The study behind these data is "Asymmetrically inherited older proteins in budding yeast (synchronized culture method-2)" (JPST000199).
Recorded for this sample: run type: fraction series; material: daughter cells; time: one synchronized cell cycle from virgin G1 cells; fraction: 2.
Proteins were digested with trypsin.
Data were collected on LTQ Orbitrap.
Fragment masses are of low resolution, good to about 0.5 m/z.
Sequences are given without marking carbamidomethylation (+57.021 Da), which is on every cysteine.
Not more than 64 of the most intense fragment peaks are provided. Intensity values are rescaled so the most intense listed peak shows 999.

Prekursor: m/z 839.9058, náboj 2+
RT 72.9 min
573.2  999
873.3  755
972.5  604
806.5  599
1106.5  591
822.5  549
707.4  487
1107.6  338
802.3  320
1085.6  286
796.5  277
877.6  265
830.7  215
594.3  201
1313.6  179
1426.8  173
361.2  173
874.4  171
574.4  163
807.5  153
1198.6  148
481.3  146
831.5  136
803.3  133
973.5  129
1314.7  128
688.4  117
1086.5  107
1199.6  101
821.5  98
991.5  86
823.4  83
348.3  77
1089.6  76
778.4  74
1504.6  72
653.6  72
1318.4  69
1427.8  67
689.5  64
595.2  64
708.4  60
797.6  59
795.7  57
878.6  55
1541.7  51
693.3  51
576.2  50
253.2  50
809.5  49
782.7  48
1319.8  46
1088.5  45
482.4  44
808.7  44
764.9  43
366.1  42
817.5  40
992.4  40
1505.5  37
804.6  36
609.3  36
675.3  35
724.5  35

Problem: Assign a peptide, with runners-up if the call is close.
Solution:
1. HDIDLLVANDPDADR	confident, 99%

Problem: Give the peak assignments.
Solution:
- y(3), 361.2
- y(5), 573.2
- y(6), 688.4
- y(7), 802.3
- y(8), 873.3
- y(9), 972.5
- y(10), 1085.6
- y(11), 1198.6
- y(12), 1313.6
- y(13), 1426.8
- y(14), 1541.7
- b(2), 253.2
- b(3), 366.1
- b(4), 481.3
- b(5), 594.3
- b(6), 707.4
- b(7), 806.5
- b(8), 877.6
- b(9), 991.5
- b(10), 1106.5
- b(3)-H2O, 348.3
- b(5)-H2O, 576.2
- b(10)-H2O, 1088.5
- b(10)-NH3, 1089.6
- p-H2O(2+), 830.7
- b(4) iso1, 482.4
- y(5) iso1, 574.4
- b(5) iso1, 595.2
- b(6) iso1, 708.4
- y(7) iso1, 803.3
- b(7) iso1, 807.5
- y(8) iso1, 874.4
- b(8) iso1, 878.6
- y(9) iso1, 973.5
- b(9) iso1, 992.4
- y(10) iso1, 1086.5
- b(10) iso1, 1107.6
- y(11) iso1, 1199.6
- y(12) iso1, 1314.7
- y(13) iso1, 1427.8

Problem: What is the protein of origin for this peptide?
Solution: Phosphoribomutase (PRM15, Q03262), residues 316 to 330.

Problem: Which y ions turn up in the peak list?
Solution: y3, y5, y6, y7, y8, y9, y10, y11, y12, y13 and y14.

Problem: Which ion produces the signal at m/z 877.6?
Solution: The peak at m/z 877.6 is the ion b(8), which here means the first 8 residues (HDIDLLVA), charge 1+.